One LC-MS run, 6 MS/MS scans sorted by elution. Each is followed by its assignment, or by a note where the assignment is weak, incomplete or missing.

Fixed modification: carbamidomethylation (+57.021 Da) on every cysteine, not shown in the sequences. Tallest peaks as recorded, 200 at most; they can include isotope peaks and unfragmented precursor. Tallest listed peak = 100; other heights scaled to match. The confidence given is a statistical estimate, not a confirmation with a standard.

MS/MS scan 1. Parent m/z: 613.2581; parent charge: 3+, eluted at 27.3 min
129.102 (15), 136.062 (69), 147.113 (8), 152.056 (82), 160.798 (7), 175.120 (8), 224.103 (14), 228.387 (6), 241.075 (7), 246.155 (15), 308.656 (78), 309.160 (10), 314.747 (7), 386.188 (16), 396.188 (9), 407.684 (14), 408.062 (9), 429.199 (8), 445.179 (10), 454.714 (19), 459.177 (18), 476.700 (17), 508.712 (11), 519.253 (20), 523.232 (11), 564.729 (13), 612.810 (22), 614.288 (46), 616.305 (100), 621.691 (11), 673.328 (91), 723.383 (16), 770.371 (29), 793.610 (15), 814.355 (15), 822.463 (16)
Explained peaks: no assignments
Shortlist: unidentified

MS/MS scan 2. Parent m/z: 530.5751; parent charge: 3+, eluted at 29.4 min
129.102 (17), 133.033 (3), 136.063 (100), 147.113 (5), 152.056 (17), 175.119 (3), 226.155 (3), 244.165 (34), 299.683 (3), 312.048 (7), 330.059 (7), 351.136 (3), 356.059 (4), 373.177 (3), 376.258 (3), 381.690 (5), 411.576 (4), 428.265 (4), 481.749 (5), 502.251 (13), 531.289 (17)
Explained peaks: 147.113 [y_1 +K] | 244.165 [y_2 +P] | 502.251 [y_4 +EE] | 129.102 [b_2^2 +KK] | 226.155 [y_2-H2O]
Shortlist:
  KKDEGSY(+79.97)SLEEPK [35%]
  KKDEGSYS(+79.97)LEEPK [25%]
  KKDEGS(+79.97)YSLEEPK [20%]

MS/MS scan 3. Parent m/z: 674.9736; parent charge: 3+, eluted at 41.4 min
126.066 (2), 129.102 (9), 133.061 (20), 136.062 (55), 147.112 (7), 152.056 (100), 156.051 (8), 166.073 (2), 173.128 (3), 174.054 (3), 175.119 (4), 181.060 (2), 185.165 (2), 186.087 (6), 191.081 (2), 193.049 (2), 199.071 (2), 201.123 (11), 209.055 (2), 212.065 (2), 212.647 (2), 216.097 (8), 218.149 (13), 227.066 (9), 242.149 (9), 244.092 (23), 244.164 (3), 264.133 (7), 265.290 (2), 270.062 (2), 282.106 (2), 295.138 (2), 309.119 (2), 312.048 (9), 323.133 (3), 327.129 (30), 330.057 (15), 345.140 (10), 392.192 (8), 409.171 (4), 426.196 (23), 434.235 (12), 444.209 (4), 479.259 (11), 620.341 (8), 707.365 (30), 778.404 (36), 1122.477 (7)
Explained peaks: no assignments
Shortlist: no reliable match

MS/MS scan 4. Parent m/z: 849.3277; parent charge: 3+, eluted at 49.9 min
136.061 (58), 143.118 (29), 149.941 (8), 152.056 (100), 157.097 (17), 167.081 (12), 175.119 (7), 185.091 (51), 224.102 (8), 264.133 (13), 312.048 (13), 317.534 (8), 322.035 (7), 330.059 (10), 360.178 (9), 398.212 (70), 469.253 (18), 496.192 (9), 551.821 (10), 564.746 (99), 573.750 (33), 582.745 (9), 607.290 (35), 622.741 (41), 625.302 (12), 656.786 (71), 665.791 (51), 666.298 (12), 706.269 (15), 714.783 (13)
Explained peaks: no assignments
Shortlist: not identified

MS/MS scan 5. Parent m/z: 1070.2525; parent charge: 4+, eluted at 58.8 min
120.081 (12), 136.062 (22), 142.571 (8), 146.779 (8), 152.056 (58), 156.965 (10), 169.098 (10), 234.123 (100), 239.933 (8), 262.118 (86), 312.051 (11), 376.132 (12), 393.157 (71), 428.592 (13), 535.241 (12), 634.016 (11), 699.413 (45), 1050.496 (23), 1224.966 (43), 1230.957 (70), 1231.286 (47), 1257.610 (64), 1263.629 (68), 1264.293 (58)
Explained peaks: no assignments
Shortlist: no peptide assigned

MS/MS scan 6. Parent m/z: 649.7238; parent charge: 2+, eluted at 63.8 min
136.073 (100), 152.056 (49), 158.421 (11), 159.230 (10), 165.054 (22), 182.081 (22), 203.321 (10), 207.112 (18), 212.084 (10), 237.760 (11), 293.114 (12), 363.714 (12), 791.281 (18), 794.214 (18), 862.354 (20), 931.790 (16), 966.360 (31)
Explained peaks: no assignments
Shortlist: no peptide assigned

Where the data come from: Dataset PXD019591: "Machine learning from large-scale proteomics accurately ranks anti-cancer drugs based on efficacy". Species: Homo sapiens. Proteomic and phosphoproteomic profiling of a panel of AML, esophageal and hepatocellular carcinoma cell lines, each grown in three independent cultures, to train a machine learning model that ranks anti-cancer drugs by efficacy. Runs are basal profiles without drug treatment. Experimental condition: material: cancer cell line. The protease used was trypsin. Mass spectrometer used: Q Exactive Plus.